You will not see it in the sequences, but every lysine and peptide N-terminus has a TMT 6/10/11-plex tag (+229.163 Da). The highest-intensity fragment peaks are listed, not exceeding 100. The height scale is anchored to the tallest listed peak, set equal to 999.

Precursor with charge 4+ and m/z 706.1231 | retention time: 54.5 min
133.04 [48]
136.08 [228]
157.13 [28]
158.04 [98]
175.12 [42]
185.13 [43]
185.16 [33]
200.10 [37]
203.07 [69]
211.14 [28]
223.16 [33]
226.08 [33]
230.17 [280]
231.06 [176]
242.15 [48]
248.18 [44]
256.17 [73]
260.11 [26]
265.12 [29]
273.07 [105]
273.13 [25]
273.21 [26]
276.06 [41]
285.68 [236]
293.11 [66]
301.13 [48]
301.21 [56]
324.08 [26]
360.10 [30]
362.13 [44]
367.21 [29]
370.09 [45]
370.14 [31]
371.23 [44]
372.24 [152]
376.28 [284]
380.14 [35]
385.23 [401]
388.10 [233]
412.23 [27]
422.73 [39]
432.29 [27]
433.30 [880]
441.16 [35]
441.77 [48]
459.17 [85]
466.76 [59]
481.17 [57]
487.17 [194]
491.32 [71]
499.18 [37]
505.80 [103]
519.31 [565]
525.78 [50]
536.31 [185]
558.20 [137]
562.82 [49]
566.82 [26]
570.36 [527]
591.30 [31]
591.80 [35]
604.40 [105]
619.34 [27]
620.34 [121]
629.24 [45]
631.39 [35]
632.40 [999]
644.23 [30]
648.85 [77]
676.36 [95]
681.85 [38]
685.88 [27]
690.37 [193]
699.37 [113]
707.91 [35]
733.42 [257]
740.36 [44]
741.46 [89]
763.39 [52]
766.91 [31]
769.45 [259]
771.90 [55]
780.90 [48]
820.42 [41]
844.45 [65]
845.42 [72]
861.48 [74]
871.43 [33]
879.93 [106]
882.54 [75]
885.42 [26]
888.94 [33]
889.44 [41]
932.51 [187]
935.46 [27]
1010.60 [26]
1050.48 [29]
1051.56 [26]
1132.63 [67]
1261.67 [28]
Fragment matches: y(1) at 376.28, y(2) at 433.30, y(3) at 570.36, y(3)^2+ at 285.68, y(4) at 733.42, y(4)^2+ at 367.21, y(5) at 861.48, y(6) at 932.51, y(6)^2+ at 466.76, y(8) at 1132.63, y(8)^2+ at 566.82, y(9) at 1261.67, y(11)^2+ at 763.39, b(1) at 301.21, b(2) at 372.24, b(3) at 519.31, b(4) at 632.40, b(5) at 769.45, b(5)^2+ at 385.23, b(6) at 882.54, b(6)^2+ at 441.77, b(7) at 1010.60, b(7)^2+ at 505.80, b(8)^2+ at 562.82, b(9)^2+ at 620.34, b(10)^2+ at 648.85, b(11)^2+ at 699.37, b(12)^2+ at 780.90, b(13)^2+ at 845.42, b(14)^2+ at 888.94, y(5)-NH3 at 844.45, y(5)-NH3^2+ at 422.73, b(11)-H2O^2+ at 690.37, b(12)-H2O^2+ at 771.90, b(14)-H2O^2+ at 879.93, a(1) at 273.21, a(3) at 491.32, a(4) at 604.40, a(5) at 741.46, internal IA-CO at 157.13, internal IA at 185.13, internal AQ at 200.10, internal IQ at 242.15, internal TY at 265.12, internal YH-CO at 273.13, internal YE at 293.11, internal YH at 301.13, internal YES-H2O at 362.13, internal YES at 380.14, imm. Y at 136.08, tag ion at 230.17, b(14)^2+ M+1 at 889.44
Putative peptide: AAFLHIQNDGTYESIAQYHGK
Match probability: 99%
Molecular formula: C122[13C]8H195N31[15N]2O37 | Calculated monoisotopic mass: 2820.4601 Da | Mass error: +1.1 ppm | Matched intensity: 73% | Bond coverage: 20 of 20 | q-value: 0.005 | Neutral mass: 2820.463 Da | Order not fixed by the main ion series: none

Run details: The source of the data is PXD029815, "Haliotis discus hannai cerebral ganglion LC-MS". Species: Haliotis discus hannai. Experimental condition: run type: fraction series; material: cerebral ganglion; time of day: 00:00 (group D) and 12:00 (group L) mixed in TMT set. The enzyme used for digestion was trypsin. Mass spectrometer LTQ FT, fragmentation HCD.